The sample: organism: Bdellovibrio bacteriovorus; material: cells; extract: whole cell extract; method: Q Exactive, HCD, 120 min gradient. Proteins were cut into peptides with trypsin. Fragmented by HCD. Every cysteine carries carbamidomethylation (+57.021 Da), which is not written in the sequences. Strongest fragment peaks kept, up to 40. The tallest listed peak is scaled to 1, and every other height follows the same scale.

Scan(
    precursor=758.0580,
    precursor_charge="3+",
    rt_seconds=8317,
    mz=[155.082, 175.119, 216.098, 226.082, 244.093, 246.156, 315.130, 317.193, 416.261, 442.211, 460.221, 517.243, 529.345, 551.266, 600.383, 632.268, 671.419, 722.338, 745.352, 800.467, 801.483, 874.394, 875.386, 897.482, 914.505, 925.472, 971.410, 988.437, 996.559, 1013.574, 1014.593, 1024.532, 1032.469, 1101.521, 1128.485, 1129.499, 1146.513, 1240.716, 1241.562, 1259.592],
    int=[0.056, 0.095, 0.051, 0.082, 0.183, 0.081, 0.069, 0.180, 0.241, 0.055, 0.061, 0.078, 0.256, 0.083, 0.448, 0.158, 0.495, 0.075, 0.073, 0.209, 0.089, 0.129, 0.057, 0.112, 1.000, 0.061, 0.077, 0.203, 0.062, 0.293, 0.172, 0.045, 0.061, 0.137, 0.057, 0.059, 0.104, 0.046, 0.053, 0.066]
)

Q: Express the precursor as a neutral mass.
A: 2271.152 Da [(m/z − 1.00728) × 3].

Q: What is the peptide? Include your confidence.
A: GTPGFSGADLENLVNEAALVAAR
Est. probability: 99%

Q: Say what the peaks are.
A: {"y9+": 914.505, "y7+": 671.419, "y6+": 600.383, "y10+": 1013.574, "y5+": 529.345, "y4+": 416.261, "y8+": 800.467, "int EN": 244.093, "y3+": 317.193, "y9-NH3+": 897.482, "b12+": 1146.513, "y1+": 175.119, "int EN-H2O": 226.082, "y2+": 246.156, "int PGFSGA": 517.243, "int NEA": 315.130, "b13+": 1259.592, "b5+": 460.221, "b11+": 1032.469, "b12-H2O+": 1128.485, "int PG": 155.082, "b5-H2O+": 442.211, "int SGA": 216.098}

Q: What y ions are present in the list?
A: y1, y2, y3, y4, y5, y6, y7, y8, y9 and y10.

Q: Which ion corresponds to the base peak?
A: The peak at m/z 914.505 belongs to y9+, i.e. the last 9 residues (NEAALVAAR), charge 1+.

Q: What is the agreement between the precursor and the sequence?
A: The m/z calculates to 758.0571, so the error is +1.2 ppm.

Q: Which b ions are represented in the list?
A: b5, b11, b12 and b13.